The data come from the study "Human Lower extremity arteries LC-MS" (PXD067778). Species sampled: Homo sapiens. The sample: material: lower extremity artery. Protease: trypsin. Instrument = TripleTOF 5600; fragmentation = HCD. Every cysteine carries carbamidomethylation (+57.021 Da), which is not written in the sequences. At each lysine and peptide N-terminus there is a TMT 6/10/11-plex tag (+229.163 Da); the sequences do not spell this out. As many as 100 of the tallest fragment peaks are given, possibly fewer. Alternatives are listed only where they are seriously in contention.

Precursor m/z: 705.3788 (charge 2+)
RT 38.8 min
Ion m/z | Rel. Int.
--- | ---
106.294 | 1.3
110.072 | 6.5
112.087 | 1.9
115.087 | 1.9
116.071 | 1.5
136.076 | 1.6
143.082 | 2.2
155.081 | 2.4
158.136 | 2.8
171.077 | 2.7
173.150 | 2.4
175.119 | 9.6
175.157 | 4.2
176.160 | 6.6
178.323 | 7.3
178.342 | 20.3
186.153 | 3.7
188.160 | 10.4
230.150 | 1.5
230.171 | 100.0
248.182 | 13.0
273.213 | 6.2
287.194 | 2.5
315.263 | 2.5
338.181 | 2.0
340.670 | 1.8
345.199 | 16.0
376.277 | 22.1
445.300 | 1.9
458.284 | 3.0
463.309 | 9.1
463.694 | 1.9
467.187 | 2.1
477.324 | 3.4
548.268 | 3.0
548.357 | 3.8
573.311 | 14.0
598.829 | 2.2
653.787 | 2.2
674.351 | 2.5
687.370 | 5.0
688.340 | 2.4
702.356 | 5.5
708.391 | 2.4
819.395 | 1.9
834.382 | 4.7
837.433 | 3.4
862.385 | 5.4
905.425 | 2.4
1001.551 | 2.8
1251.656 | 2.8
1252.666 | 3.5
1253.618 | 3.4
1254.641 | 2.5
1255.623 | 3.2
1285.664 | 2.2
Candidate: DLDECATK
ID confidence: 90%
Theoretical neutral mass: 1408.7274 Da
Precursor error: +11.1 ppm
Cleavages seen: 7 of 7
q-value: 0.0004
Source protein: Fibrillin-1 (FBN1, P35555)
Location: 2485-2492
Precursor neutral mass: 1408.743 Da
Fragment matches:
376.277,y1
477.324,y2
548.357,y3
708.391,y4
837.433,y5
345.199,b1
458.284,b2
573.311,b3
702.356,b4
862.385,b5
230.171,intact tag